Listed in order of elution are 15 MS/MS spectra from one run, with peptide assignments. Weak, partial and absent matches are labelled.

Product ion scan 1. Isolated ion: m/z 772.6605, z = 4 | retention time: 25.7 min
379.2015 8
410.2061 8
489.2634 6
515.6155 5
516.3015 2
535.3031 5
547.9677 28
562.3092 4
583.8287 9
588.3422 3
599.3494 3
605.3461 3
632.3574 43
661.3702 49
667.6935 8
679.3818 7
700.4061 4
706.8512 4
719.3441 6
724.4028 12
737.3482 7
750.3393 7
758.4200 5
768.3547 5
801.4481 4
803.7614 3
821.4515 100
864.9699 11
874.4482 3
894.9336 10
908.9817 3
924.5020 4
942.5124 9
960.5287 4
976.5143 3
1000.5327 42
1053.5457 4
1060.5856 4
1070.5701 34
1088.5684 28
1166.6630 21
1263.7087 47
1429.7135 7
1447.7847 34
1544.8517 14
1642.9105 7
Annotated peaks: y5 = 489.2634 | y6 = 588.3422 | y10++ = 535.3031 | y11 = 1166.6630 | y11++ = 583.8287 | y12 = 1263.7087 | y12++ = 632.3574 | y14 = 1447.7847 | y14++ = 724.4028 | y15 = 1544.8517 | y15+++ = 515.6155 | y16++ = 821.4515 | y16+++ = 547.9677 | y17++ = 864.9699 | y20++ = 1000.5327 | y24+++ = 803.7614 | b6 = 679.3818 | b9 = 960.5287 | b10 = 1088.5684 | b5-H2O = 562.3092 | b6-H2O = 661.3702 | b7-H2O = 758.4200 | b9-H2O = 942.5124 | b10-H2O = 1070.5701 | b14-NH3 = 1429.7135 | a10 = 1060.5856 | int(SPPP) = 379.2015 | int(PPSQ) = 410.2061 | int(PPPQK[Carbamidomethyl]) = 605.3461
Top candidate: EPQKPVPPSQPSSSPPPSPPPQK[Carbamidomethyl]AVAVDGK, 35% or none of these, 65%
Neutral mass: 3086.613 Da

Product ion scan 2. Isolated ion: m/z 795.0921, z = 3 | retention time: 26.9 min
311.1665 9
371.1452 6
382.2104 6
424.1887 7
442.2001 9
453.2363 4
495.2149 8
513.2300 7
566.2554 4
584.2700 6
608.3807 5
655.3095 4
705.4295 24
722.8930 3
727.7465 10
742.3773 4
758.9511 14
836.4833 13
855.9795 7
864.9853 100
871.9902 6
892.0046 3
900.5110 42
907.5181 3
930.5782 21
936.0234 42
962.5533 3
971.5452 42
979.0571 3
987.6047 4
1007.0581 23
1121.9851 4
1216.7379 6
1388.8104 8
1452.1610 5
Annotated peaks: y6 = 608.3807 | y7 = 705.4295 | y9 = 930.5782 | y11 = 1216.7379 | y13 = 1388.8104 | y15++ = 758.9511 | y17++ = 864.9853 | y18++ = 900.5110 | y19++ = 936.0234 | y20++ = 971.5452 | y21++ = 1007.0581 | b5 = 442.2001 | b6 = 513.2300 | b7 = 584.2700 | b8 = 655.3095 | y17-H2O++ = 855.9795 | y18-NH3++ = 892.0046 | y20-H2O++ = 962.5533 | b5-H2O = 424.1887 | b6-H2O = 495.2149 | b7-H2O = 566.2554 | int(PAAAA) = 382.2104
Top candidate: DSPAAAAAPDGATATK[Carbamidomethyl]PKPPPIGPK, 30% or DSPAAAAAPDGATATKPK[Carbamidomethyl]PPPIGPK, 5% or none of these, 65%
Neutral mass: 2382.254 Da

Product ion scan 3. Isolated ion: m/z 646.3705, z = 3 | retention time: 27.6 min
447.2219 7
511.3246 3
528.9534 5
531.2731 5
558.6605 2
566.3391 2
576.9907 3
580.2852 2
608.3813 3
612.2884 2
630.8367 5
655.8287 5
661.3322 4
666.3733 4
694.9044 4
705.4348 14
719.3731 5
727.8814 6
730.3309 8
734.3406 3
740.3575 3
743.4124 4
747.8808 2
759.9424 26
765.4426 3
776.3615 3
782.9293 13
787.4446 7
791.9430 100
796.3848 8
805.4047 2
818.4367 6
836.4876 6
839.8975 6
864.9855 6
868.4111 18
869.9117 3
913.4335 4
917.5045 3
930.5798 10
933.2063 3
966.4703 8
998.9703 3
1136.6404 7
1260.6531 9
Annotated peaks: y4 = 447.2219 | y7 = 719.3731 | y8 = 818.4367 | y9 = 917.5045 | y12 = 1260.6531 | y12++ = 630.8367 | y14++ = 743.4124 | y15++ = 791.9430 | y15-CH4SO++ = 759.9424 | y15-H2O++ = 782.9293
Top candidate: AGLIPPKPM[Oxidation]VVVGSKN[Deamidated]GQK, 75% or AGLIPPKPM[Oxidation]VVVGSKNGQ[Deamidated]K, 5% or none of these, 20%
Neutral mass: 1936.090 Da

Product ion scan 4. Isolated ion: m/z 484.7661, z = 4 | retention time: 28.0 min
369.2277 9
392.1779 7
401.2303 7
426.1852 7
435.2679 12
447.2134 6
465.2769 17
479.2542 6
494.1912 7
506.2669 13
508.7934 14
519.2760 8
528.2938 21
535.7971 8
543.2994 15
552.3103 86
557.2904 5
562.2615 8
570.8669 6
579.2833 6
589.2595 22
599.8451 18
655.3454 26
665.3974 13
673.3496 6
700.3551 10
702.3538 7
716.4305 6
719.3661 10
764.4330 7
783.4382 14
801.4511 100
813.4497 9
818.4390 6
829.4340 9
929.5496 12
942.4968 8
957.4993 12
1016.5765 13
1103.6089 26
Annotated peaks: y4 = 519.2760 | y6 = 801.4511 | y6++ = 401.2303 | y7 = 929.5496 | y7++ = 465.2769 | y8 = 1016.5765 | y8++ = 508.7934 | y9 = 1103.6089 | y9++ = 552.3103 | y11++ = 665.3974 | b3 = 392.1779 | y6-H2O = 783.4382 | y9-H2O++ = 543.2994 | y10-H2O++ = 599.8451 | y13-NH3++ = 764.4330 | b5-H2O = 589.2595 | b6-H2O = 702.3538 | int(PK[Carbamidomethyl]DEK) = 655.3454
Top candidate: YDLNTIISSKPK[Carbamidomethyl]DEKK, 35% or none of these, 65%
Neutral mass: 1935.035 Da

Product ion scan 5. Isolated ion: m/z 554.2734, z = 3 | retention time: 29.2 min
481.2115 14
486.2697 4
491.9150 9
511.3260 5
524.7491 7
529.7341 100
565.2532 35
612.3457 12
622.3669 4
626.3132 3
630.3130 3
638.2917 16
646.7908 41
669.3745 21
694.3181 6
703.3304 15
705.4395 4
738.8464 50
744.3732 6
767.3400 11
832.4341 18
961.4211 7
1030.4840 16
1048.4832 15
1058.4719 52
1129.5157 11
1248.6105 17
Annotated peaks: y6 = 638.2917 | y7 = 767.3400 | y8 = 961.4211 | y8++ = 481.2115 | y9 = 1058.4719 | y9++ = 529.7341 | y10 = 1129.5157 | y10++ = 565.2532 | y11++ = 646.7908 | y12++ = 703.3304 | y13++ = 738.8464 | y12-H2O++ = 694.3181
Top candidate: AIAIYAPH[Carbamidomethyl]EGGYEGR, 70% or none of these, 30%
Neutral mass: 1659.798 Da

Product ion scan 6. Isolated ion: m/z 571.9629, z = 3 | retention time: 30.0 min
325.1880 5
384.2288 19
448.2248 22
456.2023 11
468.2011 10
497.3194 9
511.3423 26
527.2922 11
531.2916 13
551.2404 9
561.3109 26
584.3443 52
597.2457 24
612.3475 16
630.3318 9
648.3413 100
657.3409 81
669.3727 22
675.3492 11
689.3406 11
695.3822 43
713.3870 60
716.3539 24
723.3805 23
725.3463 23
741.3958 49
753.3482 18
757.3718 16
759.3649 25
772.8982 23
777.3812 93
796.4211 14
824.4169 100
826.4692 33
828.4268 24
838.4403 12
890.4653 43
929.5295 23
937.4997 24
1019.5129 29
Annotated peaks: y4 = 448.2248 | y5 = 561.3109 | y6 = 648.3413 | y7 = 777.3812 | y8 = 890.4653 | y9 = 1019.5129 | b5 = 527.2922 | b7 = 695.3822 | b8 = 824.4169 | b9 = 937.4997 | y4-CH4SO = 384.2288 | y6-CH4SO = 584.3443 | y6-H2O = 630.3318 | y7-CH4SO = 713.3870 | y7-H2O = 759.3649 | y8-CH4SO = 826.4692 | a8 = 796.4211
Top candidate: VKPS[Formyl]SPAELESLM[Oxidation]GPK, 15% or VKPSS[Formyl]PAELESLM[Oxidation]GPK, 15% or [Formyl]-VKPSSPAELESLM[Oxidation]GPK, 10% or none of these, 60%
Neutral mass: 1712.867 Da

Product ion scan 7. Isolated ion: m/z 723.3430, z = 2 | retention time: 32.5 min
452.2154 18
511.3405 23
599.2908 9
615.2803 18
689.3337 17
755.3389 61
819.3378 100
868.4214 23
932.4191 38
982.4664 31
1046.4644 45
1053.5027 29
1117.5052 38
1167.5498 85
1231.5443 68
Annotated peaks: y4 = 452.2154 | y5 = 599.2908 | y7 = 819.3378 | y8 = 932.4191 | y9 = 1046.4644 | y10 = 1117.5052 | y11 = 1231.5443 | y7-CH4SO = 755.3389 | y8-CH4SO = 868.4214 | y9-CH4SO = 982.4664 | y10-CH4SO = 1053.5027 | y11-CH4SO = 1167.5498
Top candidate: TINANIGM[Dioxidation]FGTM[Oxidation]K, 85% or none of these, 15%
Mods: dioxidation on M8 and oxidation on M12
Neutral mass: 1444.671 Da
Order taken from the database: T1-I2, G7-M8, G10-K13

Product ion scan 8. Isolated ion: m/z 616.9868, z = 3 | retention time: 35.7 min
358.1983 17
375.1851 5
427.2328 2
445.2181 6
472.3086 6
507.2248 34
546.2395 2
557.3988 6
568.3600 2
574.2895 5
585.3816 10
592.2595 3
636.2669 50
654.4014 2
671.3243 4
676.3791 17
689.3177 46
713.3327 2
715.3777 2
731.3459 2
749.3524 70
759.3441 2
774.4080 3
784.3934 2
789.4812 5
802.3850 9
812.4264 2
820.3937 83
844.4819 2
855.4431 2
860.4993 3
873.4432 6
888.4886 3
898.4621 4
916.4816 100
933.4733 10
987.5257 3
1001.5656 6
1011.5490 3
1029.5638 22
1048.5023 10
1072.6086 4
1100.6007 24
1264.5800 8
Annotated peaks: y4 = 507.2248 | y5 = 636.2669 | y6 = 749.3524 | y6++ = 375.1851 | y7 = 820.3937 | y8 = 933.4733 | y9 = 1048.5023 | y11 = 1264.5800 | y15+++ = 574.2895 | b5 = 585.3816 | b8 = 916.4816 | b9 = 1029.5638 | b10 = 1100.6007 | y6-H2O = 731.3459 | y7-H2O = 802.3850 | b6-H2O = 654.4014 | b8-H2O = 898.4621 | b9-H2O = 1011.5490 | a8 = 888.4886 | a9 = 1001.5656 | a10 = 1072.6086 | int(PFISED) = 689.3177
Top candidate: KVPFISEDIALEC[Carbamidomethyl]E[Methyl]GK, 35% or none of these, 65%
Neutral mass: 1847.939 Da

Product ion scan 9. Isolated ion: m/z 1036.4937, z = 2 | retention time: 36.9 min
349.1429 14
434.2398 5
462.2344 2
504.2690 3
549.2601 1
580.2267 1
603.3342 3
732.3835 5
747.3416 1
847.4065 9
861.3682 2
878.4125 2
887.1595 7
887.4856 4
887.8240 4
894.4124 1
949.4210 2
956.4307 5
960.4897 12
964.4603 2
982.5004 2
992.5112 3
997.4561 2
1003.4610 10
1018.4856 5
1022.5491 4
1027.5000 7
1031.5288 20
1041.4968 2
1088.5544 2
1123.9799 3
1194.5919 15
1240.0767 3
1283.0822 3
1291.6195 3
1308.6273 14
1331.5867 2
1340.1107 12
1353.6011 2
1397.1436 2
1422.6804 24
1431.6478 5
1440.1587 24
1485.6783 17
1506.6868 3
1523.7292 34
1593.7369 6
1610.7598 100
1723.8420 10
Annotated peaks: y4 = 504.2690 | y5 = 603.3342 | y6 = 732.3835 | y7 = 847.4065 | y8 = 960.4897 | y9 = 1031.5288 | y10 = 1194.5919 | y11 = 1308.6273 | y12 = 1422.6804 | y13 = 1523.7292 | y14 = 1610.7598 | y15 = 1723.8420 | b4 = 462.2344 | b8 = 878.4125 | y11-NH3 = 1291.6195 | y13-NH3 = 1506.6868 | y14-NH3 = 1593.7369 | b7-NH3 = 747.3416 | b8-NH3 = 861.3682 | a4 = 434.2398 | p-H2O++ = 1027.5000
Top candidate: YANISTNNYALDEVEEVK, 99%
Mods: none
Neutral mass: 2070.973 Da
Order taken from the database: Y1-N3, E15-K18

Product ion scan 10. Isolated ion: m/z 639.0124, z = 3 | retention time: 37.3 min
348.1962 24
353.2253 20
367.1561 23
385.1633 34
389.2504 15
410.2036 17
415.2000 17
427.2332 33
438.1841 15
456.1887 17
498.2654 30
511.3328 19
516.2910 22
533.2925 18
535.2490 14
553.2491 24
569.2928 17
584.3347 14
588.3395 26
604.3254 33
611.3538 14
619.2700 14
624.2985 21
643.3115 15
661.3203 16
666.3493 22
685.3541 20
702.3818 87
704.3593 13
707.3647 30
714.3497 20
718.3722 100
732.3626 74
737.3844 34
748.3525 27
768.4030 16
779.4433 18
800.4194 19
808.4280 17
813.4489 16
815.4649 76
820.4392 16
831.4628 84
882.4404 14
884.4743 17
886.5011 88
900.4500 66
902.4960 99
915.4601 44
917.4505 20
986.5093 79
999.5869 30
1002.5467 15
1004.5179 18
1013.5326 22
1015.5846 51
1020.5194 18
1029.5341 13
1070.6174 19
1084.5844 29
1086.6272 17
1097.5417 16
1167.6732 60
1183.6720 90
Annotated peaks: no assignments
Top candidate: unknown
Neutral mass: 1914.015 Da

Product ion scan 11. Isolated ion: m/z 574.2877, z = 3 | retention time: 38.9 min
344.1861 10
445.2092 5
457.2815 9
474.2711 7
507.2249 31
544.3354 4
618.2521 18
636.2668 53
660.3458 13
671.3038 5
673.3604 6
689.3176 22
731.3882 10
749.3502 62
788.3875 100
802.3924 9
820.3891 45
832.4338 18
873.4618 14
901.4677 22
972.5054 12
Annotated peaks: y4 = 507.2249 | y5 = 636.2668 | y6 = 749.3502 | y7 = 820.3891 | b4 = 457.2815 | b6 = 673.3604 | b7 = 788.3875 | b8 = 901.4677 | b9 = 972.5054 | y5-H2O = 618.2521 | int(PFISED) = 689.3176
Top candidate: VPFISEDIALEC[Carbamidomethyl]E[Methyl]GK, 80% or none of these, 20%
Neutral mass: 1719.841 Da

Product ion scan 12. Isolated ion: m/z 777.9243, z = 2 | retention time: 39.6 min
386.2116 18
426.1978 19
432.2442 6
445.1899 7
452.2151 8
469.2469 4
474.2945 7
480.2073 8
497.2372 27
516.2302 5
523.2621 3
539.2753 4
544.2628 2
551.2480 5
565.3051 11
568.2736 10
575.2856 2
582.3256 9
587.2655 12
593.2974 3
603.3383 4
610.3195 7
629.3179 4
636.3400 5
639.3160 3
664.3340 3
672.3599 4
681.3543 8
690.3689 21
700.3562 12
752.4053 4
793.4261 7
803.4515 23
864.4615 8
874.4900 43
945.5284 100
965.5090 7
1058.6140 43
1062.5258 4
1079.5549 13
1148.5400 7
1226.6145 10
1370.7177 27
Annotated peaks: y4 = 474.2945 | y5 = 603.3383 | y6 = 690.3689 | y7 = 803.4515 | y8 = 874.4900 | y9 = 945.5284 | y10 = 1058.6140 | y13 = 1370.7177 | b5 = 497.2372 | b6 = 610.3195 | b7 = 681.3543 | b8 = 752.4053 | y6-H2O = 672.3599 | b5-NH3 = 480.2073 | b6-NH3 = 593.2974 | b7-NH3 = 664.3340 | a6 = 582.3256 | int(LD[Dehydrated]SQ) = 426.1978
Top candidate: ALD[Dehydrated]SQIAALSEDIVK, 65% or ALDS[Dehydrated]QIAALSEDIVK, 20%
Neutral mass: 1553.834 Da

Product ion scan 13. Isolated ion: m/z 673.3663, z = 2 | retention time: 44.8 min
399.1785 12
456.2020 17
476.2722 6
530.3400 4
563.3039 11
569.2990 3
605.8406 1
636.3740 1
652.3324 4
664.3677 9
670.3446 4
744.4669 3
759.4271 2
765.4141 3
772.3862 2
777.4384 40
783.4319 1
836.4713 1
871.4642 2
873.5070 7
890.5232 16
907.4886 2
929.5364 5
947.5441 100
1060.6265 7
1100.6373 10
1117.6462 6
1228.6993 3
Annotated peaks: y4 = 476.2722 | y5 = 563.3039 | y7 = 777.4384 | y8 = 890.5232 | y9 = 947.5441 | y10 = 1060.6265 | y11 = 1117.6462 | b6 = 569.2990 | b7 = 670.3446 | b8 = 783.4319 | y7-H2O = 759.4271 | y8-NH3 = 873.5070 | y9-H2O = 929.5364 | y11-NH3 = 1100.6373 | y12-H2O = 1228.6993 | b7-H2O = 652.3324 | b8-H2O = 765.4141 | p-H2O++ = 664.3677
Top candidate: [Formyl]-AEGLGLTLSSLEK, 90%
Mods: formylation on the N-terminus
Neutral mass: 1344.718 Da
Order taken from the database: A1-E2, S10-K13

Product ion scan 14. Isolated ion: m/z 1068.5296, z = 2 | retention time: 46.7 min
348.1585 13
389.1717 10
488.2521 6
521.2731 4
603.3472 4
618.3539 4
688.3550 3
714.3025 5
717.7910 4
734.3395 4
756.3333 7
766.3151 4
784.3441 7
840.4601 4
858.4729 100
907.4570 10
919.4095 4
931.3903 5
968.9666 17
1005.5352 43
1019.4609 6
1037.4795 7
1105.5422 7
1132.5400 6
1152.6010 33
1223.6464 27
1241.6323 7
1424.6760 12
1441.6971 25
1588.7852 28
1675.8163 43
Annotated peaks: y6 = 603.3472 | y9 = 858.4729 | y10 = 1005.5352 | y11 = 1152.6010 | y12 = 1223.6464 | y13 = 1441.6971 | y14 = 1588.7852 | y15 = 1675.8163 | y9-H2O = 840.4601 | y13-NH3 = 1424.6760 | int(PYS) = 348.1585
Top candidate: SIPYSFW[Dioxidation]AFFPTGNLTGAK, 40% or none of these, 60%
Neutral mass: 2135.045 Da

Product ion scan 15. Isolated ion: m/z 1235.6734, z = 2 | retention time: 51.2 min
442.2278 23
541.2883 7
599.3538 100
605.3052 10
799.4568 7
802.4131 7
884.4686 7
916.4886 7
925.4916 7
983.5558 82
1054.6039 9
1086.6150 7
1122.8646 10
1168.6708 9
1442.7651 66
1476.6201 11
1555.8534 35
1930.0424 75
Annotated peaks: y6 = 599.3538 | y8 = 799.4568 | y10 = 983.5558 | y11 = 1054.6039 | y14 = 1442.7651 | y15 = 1555.8534 | y19 = 1930.0424 | b4 = 442.2278 | b8 = 802.4131
Top candidate: DLNVVGFGLIGW[Dioxidation]LAPSSIPAINGK, 40% or none of these, 60%
Neutral mass: 2469.332 Da

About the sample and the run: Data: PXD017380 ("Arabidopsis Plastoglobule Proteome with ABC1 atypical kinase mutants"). The sample was taken from Arabidopsis thaliana. Thylakoids pelleted from leaf homogenate; plastoglobules released by sonication and floated on sucrose, lyophilized; SDS-PAGE, lanes cut into 7 or 9 slices, in-gel trypsin digestion; label-free nano-LC-MS/MS on Q Exactive. Conditions of this sample: strain: Col-0; time: 2.5 weeks growth; medium: soil, 16 hour photoperiod. Cleavage enzyme: trypsin. Recorded on Q Exactive.